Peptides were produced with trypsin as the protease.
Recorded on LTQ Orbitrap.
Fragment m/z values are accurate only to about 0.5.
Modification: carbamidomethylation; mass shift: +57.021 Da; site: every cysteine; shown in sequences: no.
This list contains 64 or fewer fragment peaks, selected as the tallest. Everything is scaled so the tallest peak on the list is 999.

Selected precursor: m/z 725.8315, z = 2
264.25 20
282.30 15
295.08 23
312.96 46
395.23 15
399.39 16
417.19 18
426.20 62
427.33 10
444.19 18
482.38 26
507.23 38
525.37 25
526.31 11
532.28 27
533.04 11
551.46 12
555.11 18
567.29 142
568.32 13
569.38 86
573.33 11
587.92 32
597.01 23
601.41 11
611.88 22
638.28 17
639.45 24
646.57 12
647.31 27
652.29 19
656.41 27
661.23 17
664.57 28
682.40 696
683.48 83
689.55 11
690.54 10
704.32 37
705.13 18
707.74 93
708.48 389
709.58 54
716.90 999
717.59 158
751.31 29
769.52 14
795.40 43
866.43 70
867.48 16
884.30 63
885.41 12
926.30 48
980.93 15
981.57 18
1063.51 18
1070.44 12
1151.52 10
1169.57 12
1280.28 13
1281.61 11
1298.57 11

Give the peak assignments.
p-H2O++ 716.90, y5 682.40, y4 567.29, y5 iso1 683.48, b7-H2O 866.43, b7 884.30, y7 926.30, y6 795.40, b4-H2O 507.23, y9-H2O++ 587.92, b6-H2O 751.31, y8++ 532.28, b5 656.41, b4 525.37, y9++ 597.01, y2-H2O 264.25, b7-H2O iso1 867.48, y4 iso1 568.32, b7 iso1 885.41, b4 iso1 526.31

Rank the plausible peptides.
1. EEEHMIDWVEK[Label:13C(6)] - firm, 99%

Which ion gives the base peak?
The signal at m/z 716.90 corresponds to p-H2O++, namely the whole peptide after loss of water.

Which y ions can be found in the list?
y4, y5, y6, y7, y8 and y9.